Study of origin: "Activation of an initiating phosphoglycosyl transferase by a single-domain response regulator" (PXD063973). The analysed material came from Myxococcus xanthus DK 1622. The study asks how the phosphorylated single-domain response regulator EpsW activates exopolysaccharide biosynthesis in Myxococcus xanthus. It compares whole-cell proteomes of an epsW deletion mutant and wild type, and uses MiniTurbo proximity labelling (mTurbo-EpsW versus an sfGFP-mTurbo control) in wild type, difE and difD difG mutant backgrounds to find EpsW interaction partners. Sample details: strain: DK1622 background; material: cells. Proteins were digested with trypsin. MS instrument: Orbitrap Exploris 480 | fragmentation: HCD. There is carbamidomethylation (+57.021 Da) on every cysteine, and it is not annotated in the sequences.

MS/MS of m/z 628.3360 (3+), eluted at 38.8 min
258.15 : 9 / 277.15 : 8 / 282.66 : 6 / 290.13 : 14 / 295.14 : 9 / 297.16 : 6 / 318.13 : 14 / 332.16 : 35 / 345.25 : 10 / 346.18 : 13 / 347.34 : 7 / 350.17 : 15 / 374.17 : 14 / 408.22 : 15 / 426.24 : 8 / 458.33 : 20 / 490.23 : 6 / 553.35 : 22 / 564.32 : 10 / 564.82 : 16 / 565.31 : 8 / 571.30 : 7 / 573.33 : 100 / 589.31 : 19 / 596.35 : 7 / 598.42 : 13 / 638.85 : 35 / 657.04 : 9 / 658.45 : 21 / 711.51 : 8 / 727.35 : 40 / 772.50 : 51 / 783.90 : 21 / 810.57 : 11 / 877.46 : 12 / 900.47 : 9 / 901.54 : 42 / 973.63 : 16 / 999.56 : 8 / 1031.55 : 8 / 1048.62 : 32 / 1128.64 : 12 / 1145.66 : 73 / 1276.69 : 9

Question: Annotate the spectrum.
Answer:
- y3+ +VVK, 345.25
- y4+ +L, 458.33
- y6+ +SL, 658.45
- y7+ +N, 772.50
- y8+ +E, 901.54
- y9+ +F, 1048.62
- y10+ +P, 1145.66
- y10++, 573.33
- y11+ +M, 1276.69
- y11++, 638.85
- b3+ +GSI, 258.15
- y10-NH3+, 1128.64
- y10-H2O++, 564.32
- y10-NH3++, 564.82
- b5-H2O+, 490.23
- b6-H2O+, 589.31
- YSV-H2O internal, 332.16
- YSV internal, 350.17
- PFE internal, 374.17

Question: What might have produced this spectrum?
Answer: GSIYSVMPFENSLLVVK
Conf.: near certain, 99%

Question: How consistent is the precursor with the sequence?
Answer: The calculated m/z comes out at 628.3376, for an error of -2.6 ppm.